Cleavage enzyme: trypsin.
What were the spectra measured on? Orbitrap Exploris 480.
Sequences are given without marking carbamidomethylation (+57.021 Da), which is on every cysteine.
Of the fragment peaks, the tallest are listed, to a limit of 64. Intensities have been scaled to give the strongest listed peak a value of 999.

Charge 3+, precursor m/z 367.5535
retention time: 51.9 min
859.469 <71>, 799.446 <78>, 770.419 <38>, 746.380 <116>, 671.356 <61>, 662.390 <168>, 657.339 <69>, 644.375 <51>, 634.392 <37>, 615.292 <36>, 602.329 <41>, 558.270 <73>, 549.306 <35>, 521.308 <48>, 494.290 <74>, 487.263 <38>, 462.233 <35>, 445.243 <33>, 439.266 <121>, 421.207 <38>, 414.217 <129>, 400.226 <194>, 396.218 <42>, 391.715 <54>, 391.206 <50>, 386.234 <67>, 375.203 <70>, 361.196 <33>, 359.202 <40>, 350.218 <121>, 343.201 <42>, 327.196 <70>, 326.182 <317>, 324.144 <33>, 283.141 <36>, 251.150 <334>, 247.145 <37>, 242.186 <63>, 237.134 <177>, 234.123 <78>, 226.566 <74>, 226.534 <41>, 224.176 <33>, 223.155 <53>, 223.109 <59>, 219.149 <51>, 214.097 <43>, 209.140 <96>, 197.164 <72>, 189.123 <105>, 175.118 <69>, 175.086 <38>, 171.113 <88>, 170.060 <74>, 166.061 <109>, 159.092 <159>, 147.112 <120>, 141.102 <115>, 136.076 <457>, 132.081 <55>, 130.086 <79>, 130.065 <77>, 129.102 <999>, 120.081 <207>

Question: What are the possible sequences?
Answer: IKLGSYIHVA
ID confidence: 99%

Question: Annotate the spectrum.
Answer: 136.08: immonium Y, 326.18: y3, 662.39: b6, 439.27: y4, 350.22: int(IHV), 746.38: y7, 189.12: y2, 171.11: y2-H2O, 859.47: y8, 242.19: b2, 671.36: y6-H2O, 644.38: b6-H2O, 602.33: y5, 421.21: int(LGSY), 634.39: a6, 224.18: b2-H2O

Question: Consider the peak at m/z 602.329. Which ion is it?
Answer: m/z 602.329 is assigned as y5, that is, the last 5 residues (YIHVA), charge 1+.

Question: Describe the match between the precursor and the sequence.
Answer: Calculation gives m/z 367.5536, hence an error of -0.3 ppm.